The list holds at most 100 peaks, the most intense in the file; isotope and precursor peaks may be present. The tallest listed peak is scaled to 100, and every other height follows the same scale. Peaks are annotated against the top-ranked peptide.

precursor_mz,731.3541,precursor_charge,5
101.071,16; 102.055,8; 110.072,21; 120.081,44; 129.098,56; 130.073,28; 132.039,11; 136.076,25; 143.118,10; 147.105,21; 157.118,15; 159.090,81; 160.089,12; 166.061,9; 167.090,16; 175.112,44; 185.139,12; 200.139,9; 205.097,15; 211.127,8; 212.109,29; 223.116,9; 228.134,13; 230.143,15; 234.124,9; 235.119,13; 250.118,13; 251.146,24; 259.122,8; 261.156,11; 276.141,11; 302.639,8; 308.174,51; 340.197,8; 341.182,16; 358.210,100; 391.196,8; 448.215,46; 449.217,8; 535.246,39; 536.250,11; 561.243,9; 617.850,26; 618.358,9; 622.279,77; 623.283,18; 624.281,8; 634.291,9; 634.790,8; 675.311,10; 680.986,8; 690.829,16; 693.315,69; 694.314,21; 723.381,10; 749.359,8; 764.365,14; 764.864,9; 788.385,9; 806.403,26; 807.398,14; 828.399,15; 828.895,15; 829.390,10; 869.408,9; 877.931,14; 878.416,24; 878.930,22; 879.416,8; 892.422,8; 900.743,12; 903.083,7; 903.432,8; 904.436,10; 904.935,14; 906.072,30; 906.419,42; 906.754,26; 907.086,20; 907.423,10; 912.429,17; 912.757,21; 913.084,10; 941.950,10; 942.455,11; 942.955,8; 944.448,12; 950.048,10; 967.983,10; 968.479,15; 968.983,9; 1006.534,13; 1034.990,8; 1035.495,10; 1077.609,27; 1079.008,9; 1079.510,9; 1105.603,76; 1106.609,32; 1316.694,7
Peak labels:
| m/z | ion |
|---|---|
| 101.07 | immonium Q |
| 102.06 | immonium E |
| 110.07 | immonium H |
| 120.08 | immonium F |
| 159.09 | immonium W |
| 259.12 | y5-H2O²⁺ |
| 302.64 | y6-H2O²⁺ |
| 308.17 | b2 |
| 391.20 | y3 |
| 448.22 | y4 |
| 449.22 | y4 iso1 |
| 535.25 | y5 |
| 536.25 | y5 iso1 |
| 622.28 | y6 |
| 623.28 | y6 iso1 |
| 624.28 | y6 iso2 |
| 634.29 | b10²⁺ |
| 634.79 | b10²⁺ iso1 |
| 675.31 | y7-H2O |
| 690.83 | b11²⁺ |
| 693.32 | y7 |
| 694.31 | y7 iso1 |
| 749.36 | y14²⁺ |
| 764.37 | b12²⁺ |
| 764.86 | b12²⁺ iso1 |
| 788.39 | y8-H2O |
| 806.40 | y8 |
| 828.40 | b13²⁺ |
| 828.90 | b13²⁺ iso1 |
| 829.39 | b13²⁺ iso2 |
| 869.41 | b14-NH3²⁺ |
| 877.93 | b14²⁺ |
| 878.42 | b21³⁺ |
| 941.95 | b15²⁺ |
| 942.46 | b15²⁺ iso1 |
| 942.96 | b15²⁺ iso2 |
| 1034.99 | b16²⁺ |
| 1035.50 | b16²⁺ iso1 |
Sequence: LH(cam)SFESHKDEIFQVQWSPHNETILASSGTDR
Assignment confidence: 25%
Other possibilities: (cam)-LHSFESHKDEIFQVQWSPHNETILASSGTDR, probability 20%; LHSFESH(cam)KDEIFQVQWSPHNETILASSGTDR, probability 20%
Observed mass: 3651.734 Da

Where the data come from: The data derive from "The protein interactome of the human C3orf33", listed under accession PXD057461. The sample comes from Homo sapiens. The sample: strain: U2OS; material: cells; genotype: stable expression of 3xFlag-tagged C3orf33; treatment: anti-Flag affinity purification; medium: DMEM high glucose with 10% FBS; extract: anti-Flag bead eluate (3xFlag peptide competition). Digestion enzyme: trypsin. Mass spectrometer used: Q Exactive.